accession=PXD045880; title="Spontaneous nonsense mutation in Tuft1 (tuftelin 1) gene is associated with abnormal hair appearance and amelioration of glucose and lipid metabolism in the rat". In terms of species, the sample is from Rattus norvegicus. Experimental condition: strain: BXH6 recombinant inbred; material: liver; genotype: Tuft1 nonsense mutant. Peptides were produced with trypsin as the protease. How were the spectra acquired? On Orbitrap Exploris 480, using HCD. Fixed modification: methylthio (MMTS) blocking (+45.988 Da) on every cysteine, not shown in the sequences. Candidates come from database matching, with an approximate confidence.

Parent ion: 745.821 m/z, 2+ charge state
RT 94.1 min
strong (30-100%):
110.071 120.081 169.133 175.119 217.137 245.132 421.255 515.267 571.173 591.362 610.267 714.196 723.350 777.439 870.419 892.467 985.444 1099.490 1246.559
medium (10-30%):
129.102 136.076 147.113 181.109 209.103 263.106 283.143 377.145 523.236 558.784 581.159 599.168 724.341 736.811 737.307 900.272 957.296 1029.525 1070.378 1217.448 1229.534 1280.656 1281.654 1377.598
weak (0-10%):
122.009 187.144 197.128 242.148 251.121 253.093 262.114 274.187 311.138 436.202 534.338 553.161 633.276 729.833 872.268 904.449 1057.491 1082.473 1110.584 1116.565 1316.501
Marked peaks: 110.071 imm(H), 120.081 imm(F), 175.119 y1, 253.093 int(HD), 274.187 y2, 421.255 y3, 515.267 y8++, 534.338 y4, 558.784 y9++, 571.173 a5, 581.159 b5-H2O, 591.362 y5, 599.168 b5, 633.276 y10++, 714.196 b6, 736.811 precursor-H2O++, 737.307 precursor-NH3++, 777.439 y6, 892.467 y7, 900.272 b7, 957.296 b8, 1029.525 y8, 1070.378 b9, 1116.565 y9, 1217.448 b10, 1316.501 b11
Candidate sequences: {"(pyro)-QNCSHDWGIFVR": "high"}
Monoisotopic mass: 1489.6231 Da
Bond coverage: 10 of 11
Likely co-fragmented peptide: LMFNDFLSSSSDK, 2+, precursor 745.85. Ions: 147.113 y1, 245.132 b2, 436.202 y4, 523.236 y5, 610.267 y6, 723.350 y7, 870.419 y8, 985.444 y9, 1099.490 y10, 1246.559 y11, 1377.598 y12